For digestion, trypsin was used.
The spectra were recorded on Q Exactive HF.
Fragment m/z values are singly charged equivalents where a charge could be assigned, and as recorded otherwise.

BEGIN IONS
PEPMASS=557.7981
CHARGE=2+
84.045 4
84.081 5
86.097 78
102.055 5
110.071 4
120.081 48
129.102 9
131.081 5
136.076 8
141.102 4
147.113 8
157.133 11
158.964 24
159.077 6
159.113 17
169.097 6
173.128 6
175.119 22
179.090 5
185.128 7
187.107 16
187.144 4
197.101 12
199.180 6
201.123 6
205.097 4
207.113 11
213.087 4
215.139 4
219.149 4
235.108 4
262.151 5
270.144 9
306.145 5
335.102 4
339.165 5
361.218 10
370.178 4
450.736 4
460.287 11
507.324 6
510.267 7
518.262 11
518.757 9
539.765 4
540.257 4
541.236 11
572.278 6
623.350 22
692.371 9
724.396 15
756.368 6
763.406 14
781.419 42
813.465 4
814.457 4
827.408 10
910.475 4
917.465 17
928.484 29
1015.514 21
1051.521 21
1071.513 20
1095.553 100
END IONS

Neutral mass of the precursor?
1113.582 Da, from (m/z − 1.00728) × 2.

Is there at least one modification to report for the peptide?
No, none.

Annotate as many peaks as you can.
175.119: y1, 262.151: y2, 361.218: y3, 460.287: y4, 623.350: y5, 724.396: y6, 781.419: y7, 928.484: y8, 1015.514: y9, 187.107: b2, 763.406: y7-18, 910.475: y8-18, 169.097: b2-18, 159.113: a2, 306.145: int FGT, 120.081: imm F, 136.076: imm Y

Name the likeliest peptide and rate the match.
1. VSFGTYVVSR [high, 99%]